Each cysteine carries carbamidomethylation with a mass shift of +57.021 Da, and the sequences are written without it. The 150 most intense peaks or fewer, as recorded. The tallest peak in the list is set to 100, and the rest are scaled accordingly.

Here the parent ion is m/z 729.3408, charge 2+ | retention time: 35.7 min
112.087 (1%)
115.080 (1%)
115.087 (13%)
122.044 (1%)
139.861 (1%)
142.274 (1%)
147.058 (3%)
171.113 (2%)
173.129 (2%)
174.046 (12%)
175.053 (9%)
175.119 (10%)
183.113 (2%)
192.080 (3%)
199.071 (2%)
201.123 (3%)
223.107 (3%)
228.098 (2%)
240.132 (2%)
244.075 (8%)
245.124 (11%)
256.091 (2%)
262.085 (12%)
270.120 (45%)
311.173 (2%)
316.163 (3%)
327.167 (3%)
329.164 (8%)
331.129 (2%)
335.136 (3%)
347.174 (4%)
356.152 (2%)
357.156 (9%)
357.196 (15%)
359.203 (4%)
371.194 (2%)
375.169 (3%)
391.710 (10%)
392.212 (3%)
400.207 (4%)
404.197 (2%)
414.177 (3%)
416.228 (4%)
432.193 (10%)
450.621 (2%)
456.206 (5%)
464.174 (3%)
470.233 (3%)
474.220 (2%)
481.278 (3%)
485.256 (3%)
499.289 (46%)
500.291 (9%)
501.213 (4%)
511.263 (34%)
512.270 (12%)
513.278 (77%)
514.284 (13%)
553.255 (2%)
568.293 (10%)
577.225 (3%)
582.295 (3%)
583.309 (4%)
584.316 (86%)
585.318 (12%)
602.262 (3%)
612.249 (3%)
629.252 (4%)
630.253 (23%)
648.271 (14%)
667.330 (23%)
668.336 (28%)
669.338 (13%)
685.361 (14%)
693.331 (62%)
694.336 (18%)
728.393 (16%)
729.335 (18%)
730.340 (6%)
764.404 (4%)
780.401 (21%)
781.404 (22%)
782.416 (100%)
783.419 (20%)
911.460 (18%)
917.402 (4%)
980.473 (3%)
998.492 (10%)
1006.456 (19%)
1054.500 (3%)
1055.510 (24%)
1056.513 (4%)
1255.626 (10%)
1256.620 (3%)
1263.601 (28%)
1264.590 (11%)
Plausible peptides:
#1 (ac)-CSLGSEPTAPGPSR (prob. 0.99)
Modifications: acetylation on the N-terminus; Elemental formula: C59H96N18O23S; Mass error: +3.7 ppm; Explained intensity: 47%; Backbone bonds with an ion: 11 of 13; Protein's organism: Homo sapiens; Precursor neutral mass: 1456.667 Da; Order taken from the database: S2-L3, P12-S13
Matched peaks: 112.087: R-NH3 immonium; 171.113: int. LG; 173.129: int. SL-CO; 175.053: a1; 175.119: y1; 183.113: int. SL-H2O; 201.123: int. SL; 245.124: y2-NH3; 262.085: a2; 327.167: int. TAPG; 359.203: y3; 375.169: a3; 391.710: y8++; 392.212: y8++ isotope; 416.228: y4; 513.278: y5; 514.284: y5 isotope; 584.316: y6; 585.318: y6 isotope; 668.336: y7-NH3; 669.338: y7-NH3 isotope; 685.361: y7; 729.335: p++; 764.404: y8-H2O; 782.416: y8; 783.419: y8 isotope; 911.460: y9; 980.473: y10-H2O; 998.492: y10; 1055.510: y11; 1056.513: y11 isotope; 1255.626: y13; 1256.620: y13 isotope

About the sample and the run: Organism of origin: Homo sapiens. Fragmentation method: HCD.